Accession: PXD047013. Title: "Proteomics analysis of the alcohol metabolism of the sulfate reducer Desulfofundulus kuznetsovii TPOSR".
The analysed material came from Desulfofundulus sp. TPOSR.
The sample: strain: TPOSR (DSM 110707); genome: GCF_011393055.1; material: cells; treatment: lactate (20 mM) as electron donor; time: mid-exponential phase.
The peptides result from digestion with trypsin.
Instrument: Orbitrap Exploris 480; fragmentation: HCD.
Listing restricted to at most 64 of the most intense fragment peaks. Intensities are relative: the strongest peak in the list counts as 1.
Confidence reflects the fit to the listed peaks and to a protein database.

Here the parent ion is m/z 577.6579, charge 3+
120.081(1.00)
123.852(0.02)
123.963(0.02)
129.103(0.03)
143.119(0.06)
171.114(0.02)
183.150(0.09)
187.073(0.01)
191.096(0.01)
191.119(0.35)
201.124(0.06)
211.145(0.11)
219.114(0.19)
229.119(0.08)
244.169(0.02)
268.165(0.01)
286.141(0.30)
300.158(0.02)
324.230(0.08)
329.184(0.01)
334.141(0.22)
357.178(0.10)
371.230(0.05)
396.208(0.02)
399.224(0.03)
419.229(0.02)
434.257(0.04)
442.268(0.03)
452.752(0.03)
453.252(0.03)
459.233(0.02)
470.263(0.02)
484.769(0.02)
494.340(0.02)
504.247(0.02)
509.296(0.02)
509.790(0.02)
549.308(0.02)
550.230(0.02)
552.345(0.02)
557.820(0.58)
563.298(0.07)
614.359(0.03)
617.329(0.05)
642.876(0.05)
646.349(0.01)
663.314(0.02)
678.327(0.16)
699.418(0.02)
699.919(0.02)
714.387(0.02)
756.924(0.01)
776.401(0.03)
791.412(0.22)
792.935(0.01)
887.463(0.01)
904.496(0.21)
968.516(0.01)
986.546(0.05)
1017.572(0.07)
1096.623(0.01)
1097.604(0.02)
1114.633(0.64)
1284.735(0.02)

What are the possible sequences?
1. FADLGIPLLIDEMRK, probability 0.99

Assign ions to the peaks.
- 120.081: imm. F
- 1114.633: y9
- 557.820: y9(2+)
- 191.119: a2
- 286.141: int(DLG)
- 334.141: b3
- 791.412: y6
- 904.496: y7
- 219.114: b2
- 678.327: y5
- 211.145: int(IP)
- 357.178: int(ADLG)
- 183.150: int(IP-CO)
- 229.119: int(DL)
- 324.230: int(IPL)
- 563.298: y4
- 1017.572: y8
- 201.124: int(DL-CO)
- 143.119: int(LG-CO)
- 642.876: y11(2+)
- 617.329: b6
- 434.257: y3
- 399.224: int(DLGI)
- 129.103: y1-H2O
- 453.252: y7(2+) 13C
- 452.752: y7(2+)
- 614.359: y10(2+)
- 504.247: b5
- 552.345: int(PLLID)
- 699.919: y12(2+) 13C
- 509.296: y8(2+)
- 699.418: y12(2+)
- 714.387: b7
- 1284.735: y11
- 171.114: int(LG)
- 549.308: y9-NH3(2+)
- 396.208: y6(2+)
- 300.158: int(ADL)
- 1097.604: y9-NH3
- 1096.623: y9-H2O
- 268.165: int(GIP)
- 792.935: b14(2+)
- 887.463: y7-NH3
- 756.924: y13(2+)
- 187.073: int(AD)

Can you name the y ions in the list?
y3, y4, y5, y6, y7, y8, y9, y10, y11, y12 and y13.

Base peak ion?
Peak at m/z 120.081, assigned imm. F: the immonium ion of phenylalanine.